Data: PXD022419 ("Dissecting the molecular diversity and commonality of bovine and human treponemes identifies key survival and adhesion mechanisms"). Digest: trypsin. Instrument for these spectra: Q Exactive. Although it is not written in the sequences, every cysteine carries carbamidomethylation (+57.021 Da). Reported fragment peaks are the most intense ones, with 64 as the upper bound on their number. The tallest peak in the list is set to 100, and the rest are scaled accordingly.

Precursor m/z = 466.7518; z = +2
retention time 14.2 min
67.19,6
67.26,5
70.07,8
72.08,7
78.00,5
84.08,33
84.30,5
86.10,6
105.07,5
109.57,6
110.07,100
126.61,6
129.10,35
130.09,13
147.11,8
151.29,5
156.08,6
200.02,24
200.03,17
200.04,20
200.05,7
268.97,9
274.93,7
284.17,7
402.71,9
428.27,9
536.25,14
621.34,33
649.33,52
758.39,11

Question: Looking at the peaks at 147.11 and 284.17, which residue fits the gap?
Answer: The two peaks differ by 137.06; this matches histidine (H), residue mass 137.06.

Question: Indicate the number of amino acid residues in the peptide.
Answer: It has 7 residues.

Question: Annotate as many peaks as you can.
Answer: y1 +K = 147.11, y2 +H = 284.17, b4 = 536.25, b5 +L = 649.33, y1-H2O = 129.10, y1-NH3 = 130.09, y6-H2O = 758.39, a5 = 621.34, imm. K-NH3 = 84.08, imm. L/I = 86.10, imm. H = 110.07

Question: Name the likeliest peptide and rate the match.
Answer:
1. RSEYLHK, 85%

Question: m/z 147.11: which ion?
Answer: m/z 147.11: y1, the last residue (K), charge 1+.

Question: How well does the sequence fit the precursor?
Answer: Using the theoretical m/z of 466.7511, one obtains an error of +1.6 ppm.

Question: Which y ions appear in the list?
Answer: y1 and y2.